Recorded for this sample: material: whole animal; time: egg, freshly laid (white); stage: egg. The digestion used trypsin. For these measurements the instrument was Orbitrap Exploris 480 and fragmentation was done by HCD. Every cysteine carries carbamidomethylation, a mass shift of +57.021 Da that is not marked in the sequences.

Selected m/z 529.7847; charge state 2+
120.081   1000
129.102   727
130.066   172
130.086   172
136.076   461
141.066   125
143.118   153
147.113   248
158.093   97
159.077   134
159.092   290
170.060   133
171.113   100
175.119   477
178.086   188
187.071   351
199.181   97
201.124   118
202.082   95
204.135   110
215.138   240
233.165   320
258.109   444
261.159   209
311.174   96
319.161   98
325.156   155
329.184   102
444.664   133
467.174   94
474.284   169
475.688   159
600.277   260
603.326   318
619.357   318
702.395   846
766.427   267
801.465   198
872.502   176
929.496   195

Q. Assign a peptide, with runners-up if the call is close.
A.
1) ADAVVELWR | 0.99

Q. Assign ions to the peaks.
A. 702.395 = y5, 175.119 = y1, 258.109 = b3, 187.071 = b2, 603.326 = y4, 159.092 = Imm-W, 801.465 = y6, 872.502 = y7, 474.284 = y3, 159.077 = a2, 158.093 = y1-NH3

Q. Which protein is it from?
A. E3 ubiquitin-protein ligase (A0A8R2R2I9), residues 37 to 45 (not unique: other genes encoding it, 3).